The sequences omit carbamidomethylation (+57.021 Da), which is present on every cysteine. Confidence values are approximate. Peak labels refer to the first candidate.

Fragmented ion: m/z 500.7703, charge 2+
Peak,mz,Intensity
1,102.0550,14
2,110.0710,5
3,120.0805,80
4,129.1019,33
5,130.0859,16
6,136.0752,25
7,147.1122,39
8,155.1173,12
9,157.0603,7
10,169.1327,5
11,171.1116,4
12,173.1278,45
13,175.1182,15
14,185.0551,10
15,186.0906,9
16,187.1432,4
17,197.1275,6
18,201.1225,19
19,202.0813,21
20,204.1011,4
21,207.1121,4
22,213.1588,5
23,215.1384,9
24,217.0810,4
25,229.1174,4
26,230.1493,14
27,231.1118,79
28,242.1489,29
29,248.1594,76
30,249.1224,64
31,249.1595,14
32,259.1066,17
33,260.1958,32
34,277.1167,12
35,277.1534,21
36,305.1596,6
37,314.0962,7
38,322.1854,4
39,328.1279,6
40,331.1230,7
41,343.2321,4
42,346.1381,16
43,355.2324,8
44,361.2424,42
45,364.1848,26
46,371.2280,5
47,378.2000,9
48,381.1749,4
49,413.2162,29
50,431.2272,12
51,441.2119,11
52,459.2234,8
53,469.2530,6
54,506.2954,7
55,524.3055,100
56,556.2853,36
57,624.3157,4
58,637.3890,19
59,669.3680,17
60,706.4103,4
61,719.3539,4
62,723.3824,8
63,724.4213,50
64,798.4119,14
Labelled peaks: 524.3055 (y4), 120.0805 (F immonium), 248.1594 (y2), 249.1224 (a2), 724.4213 (y6), 173.1278 (internal SI-CO), 361.2424 (y3), 147.1122 (y1), 129.1019 (y1-H2O), 364.1848 (internal SIY), 136.0752 (Y immonium), 277.1534 (internal IY), 201.1225 (internal SI), 637.3890 (y5), 259.1066 (b2-H2O), 346.1381 (b3-H2O), 130.0859 (y1-NH3), 102.0550 (a1), 249.1595 (internal IY-CO), 230.1493 (y2-H2O), 277.1167 (b2), 215.1384 (internal LT), 378.2000 (internal YLT), 459.2234 (b4-H2O), 506.2954 (y4-H2O), 197.1275 (internal LT-H2O), 187.1432 (internal LT-CO), 343.2321 (y3-H2O), 706.4103 (y6-H2O)
Potential peptides:
1. EFSIYLTK, probability 99%
PTMs: none
Formula: C48H73N9O14
Error: -1.6 ppm
Intensity explained: 64%
Cleavages seen: 6 of 7
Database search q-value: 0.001
From protein: Aspartate aminotransferase, mitochondrial (LOC116288528, A0A6P8H6T5)
Protein positions: 248-255
Precursor neutral mass: 999.526 Da
Order not shown by the fragments: E1-F2

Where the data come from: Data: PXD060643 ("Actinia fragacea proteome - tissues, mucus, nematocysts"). Source species: Actinia fragacea. Sample details: extract: SDT buffer protein extract, trypsin digest. The proteins had been digested by trypsin. The instrument was Q Exactive HF, and the fragmentation method was HCD.